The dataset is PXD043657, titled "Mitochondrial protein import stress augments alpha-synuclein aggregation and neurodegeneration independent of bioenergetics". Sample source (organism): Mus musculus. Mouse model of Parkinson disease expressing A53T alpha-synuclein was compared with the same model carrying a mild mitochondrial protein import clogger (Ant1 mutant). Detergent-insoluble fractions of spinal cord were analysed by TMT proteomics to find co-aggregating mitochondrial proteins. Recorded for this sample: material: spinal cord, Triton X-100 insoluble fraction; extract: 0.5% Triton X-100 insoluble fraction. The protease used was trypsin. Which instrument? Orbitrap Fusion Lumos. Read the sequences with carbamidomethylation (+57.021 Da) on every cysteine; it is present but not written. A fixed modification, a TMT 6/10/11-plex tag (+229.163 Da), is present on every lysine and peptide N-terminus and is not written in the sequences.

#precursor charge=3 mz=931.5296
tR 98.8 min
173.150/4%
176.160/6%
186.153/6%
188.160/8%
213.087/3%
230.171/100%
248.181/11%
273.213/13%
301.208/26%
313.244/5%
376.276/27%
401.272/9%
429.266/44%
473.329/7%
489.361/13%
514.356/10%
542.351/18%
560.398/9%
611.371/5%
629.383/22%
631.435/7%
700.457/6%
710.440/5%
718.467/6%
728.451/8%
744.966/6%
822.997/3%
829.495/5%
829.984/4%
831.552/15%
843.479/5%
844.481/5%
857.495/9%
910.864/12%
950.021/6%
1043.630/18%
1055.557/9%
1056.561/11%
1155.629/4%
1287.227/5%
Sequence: AQISVEM(ox)DVSSKPDLSAALK [99%]
Elemental formula: C113[13C]12H213N26[15N]3O39S | Calculated mass: 2791.5610 Da | Matched intensity: 80% | Bond coverage: 13 of 19 | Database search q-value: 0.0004 | Taxon: Mus musculus | Measured neutral mass: 2791.567 Da | Termini: one end was not made by the enzyme
Fragment assignments: 213.087 is internal PD; 230.171 is whole tag; 273.213 is a1; 301.208 is b1; 376.276 is y1; 401.272 is a2; 429.266 is b2; 489.361 is y2; 514.356 is a3; 542.351 is b3; 560.398 is y3; 611.371 is b4-H2O; 629.383 is b4; 631.435 is y4; 700.457 is y5-H2O; 710.440 is b5-H2O; 718.467 is y5; 728.451 is b5; 829.495 is a6; 831.552 is y6; 857.495 is b6; 1043.630 is y8; 1055.557 is b8-CH4SO; 1056.561 is b8-CH4SO M+1